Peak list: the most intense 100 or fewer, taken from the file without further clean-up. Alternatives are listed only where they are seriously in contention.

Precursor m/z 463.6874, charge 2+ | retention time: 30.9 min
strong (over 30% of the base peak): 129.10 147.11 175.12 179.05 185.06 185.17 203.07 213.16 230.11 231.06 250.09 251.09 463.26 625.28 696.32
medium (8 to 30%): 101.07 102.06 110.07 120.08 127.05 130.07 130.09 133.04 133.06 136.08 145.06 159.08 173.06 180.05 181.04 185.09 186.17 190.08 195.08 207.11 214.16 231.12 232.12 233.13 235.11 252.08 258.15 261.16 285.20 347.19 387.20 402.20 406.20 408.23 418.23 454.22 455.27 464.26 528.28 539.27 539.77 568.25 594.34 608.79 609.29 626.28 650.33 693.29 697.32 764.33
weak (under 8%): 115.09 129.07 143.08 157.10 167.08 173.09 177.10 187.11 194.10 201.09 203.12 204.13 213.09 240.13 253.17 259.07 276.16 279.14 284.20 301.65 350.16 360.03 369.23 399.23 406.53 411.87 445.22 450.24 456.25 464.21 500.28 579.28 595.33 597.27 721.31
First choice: DDAGC(+57.02)FGGK, probability 99%
Chemical formula: C37H55N11O15S | Monoisotopic mass: 925.3600 Da | Precursor mass error: +0.3 ppm | Matched intensity: 23% | Observed mass: 925.360 Da
Explained peaks:
- imm(F), 120.08
- y1-H2O, 129.10
- y1-NH3, 130.09
- imm(C(cam)), 133.04
- y1, 147.11
- y2-NH3, 187.11
- a2, 203.07
- y2, 204.13
- b2, 231.06
- y3, 261.16
- y4, 408.23
- y5, 568.25
- y6, 625.28
- y6 iso1, 626.28
- y7, 696.32
- y7 iso1, 697.32

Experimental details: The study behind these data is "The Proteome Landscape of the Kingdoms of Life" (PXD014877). Experimental condition: organism: Gallus gallus; fraction: high-pH fraction 7. The sample was digested using trypsin. Instrument: Q Exactive; fragmentation: HCD.